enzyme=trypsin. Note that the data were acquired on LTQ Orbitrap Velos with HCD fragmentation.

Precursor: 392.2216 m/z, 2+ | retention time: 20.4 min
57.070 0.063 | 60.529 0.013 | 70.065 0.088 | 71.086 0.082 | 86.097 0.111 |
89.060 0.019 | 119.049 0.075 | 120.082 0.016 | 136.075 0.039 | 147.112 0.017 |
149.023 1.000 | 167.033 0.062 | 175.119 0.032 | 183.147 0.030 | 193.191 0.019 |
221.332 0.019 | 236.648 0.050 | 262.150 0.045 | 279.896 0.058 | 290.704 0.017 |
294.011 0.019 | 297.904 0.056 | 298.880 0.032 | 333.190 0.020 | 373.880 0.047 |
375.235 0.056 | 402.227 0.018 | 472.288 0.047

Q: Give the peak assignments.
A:
175.12: y1
262.15: y2
375.24: y3
472.29: y4
236.65: y4 2+
70.07: immonium P
86.10: immonium L/I

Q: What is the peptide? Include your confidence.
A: (pyro)-QSLPLSR [98%]

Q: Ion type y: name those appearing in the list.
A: y1, y2, y3 and y4.

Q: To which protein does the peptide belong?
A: SRC kinase signaling inhibitor 1 (Srcin1, Q9QWI6), residues 232 to 238.